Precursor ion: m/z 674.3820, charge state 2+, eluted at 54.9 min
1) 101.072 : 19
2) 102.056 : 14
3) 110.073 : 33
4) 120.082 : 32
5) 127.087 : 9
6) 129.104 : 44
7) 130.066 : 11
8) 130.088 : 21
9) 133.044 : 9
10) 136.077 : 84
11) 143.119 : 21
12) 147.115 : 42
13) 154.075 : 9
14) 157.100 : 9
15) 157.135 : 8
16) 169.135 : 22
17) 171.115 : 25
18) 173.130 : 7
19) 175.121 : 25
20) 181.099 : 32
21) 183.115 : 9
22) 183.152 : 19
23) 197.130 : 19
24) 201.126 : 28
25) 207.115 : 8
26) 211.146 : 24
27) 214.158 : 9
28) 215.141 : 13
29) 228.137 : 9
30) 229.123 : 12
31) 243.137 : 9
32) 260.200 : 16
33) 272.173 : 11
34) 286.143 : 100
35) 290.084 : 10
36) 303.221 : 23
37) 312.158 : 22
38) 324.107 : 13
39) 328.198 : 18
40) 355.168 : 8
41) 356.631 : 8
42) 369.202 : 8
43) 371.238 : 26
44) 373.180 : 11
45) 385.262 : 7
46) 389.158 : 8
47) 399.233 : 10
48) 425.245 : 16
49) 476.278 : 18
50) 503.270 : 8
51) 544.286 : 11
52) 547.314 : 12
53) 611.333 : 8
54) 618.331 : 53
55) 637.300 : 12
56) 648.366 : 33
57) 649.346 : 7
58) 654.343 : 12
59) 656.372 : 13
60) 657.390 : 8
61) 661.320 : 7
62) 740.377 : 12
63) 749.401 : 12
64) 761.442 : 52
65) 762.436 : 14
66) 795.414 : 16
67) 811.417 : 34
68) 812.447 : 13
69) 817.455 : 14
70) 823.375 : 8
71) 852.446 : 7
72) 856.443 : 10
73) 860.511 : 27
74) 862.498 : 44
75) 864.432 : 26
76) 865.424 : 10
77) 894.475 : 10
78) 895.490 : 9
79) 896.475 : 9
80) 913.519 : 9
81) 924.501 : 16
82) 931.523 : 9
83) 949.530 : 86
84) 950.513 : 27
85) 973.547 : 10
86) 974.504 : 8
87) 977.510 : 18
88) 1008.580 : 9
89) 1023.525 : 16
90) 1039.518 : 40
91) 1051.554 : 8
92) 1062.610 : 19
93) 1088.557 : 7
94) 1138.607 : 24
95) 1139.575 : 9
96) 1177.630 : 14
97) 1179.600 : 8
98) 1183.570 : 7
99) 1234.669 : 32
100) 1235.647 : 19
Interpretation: IGDLSTLTASEIK
Estimated confidence: confident, 99%
Mods: none
Mass error: +14.9 ppm
Intensity explained: 34%
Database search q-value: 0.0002
Termini: one end was not made by the enzyme
Order taken from the database: S10-E11
Matched peaks: 147.115: y1 +K | 260.200: y2 +I | 476.278: y4 +SE | 547.314: y5 +A | 648.366: y6 +T | 761.442: y7 +L | 862.498: y8 +T | 949.530: y9 +S | 1062.610: y10 +L | 1177.630: y11 +D | 1234.669: y12 +G | 171.115: b2 +IG | 286.143: b3 +D | 399.233: b4 +L | 1088.557: b11 | 129.104: y1-H2O | 130.088: y1-NH3 | 371.238: y3-H2O | 931.523: y9-H2O | 143.119: a2 | 102.056: imm E

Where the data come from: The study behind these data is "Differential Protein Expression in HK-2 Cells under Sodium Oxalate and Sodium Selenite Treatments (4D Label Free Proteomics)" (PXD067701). The biological source of the sample is Homo sapiens. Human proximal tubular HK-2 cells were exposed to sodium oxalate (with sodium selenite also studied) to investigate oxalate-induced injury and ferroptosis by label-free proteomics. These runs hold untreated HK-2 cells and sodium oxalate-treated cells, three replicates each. Conditions of this sample: strain: HK-2; material: cells. Protein digestion was performed with trypsin. Which instrument and fragmentation? Q Exactive and HCD.